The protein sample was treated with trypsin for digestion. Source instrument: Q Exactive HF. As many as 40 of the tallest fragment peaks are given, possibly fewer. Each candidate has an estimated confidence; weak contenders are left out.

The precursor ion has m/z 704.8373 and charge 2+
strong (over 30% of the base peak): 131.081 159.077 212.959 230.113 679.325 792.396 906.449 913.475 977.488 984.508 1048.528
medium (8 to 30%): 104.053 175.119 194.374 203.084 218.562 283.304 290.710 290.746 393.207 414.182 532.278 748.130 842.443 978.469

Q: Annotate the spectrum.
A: 230.113 b3; 906.449 y8; 159.077 b2; 679.325 y6; 977.488 y9; 792.396 y7; 131.081 a2; 1048.528 y10; 414.182 b5-H2O; 175.119 y1; 203.084 int AM; 532.278 y5; 104.053 immonium M

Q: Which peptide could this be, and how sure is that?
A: {"SAAMAANLM[Oxidation]NSGVR": "99%"}

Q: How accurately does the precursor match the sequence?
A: m/z (calc) = 704.8372; error = +0.1 ppm.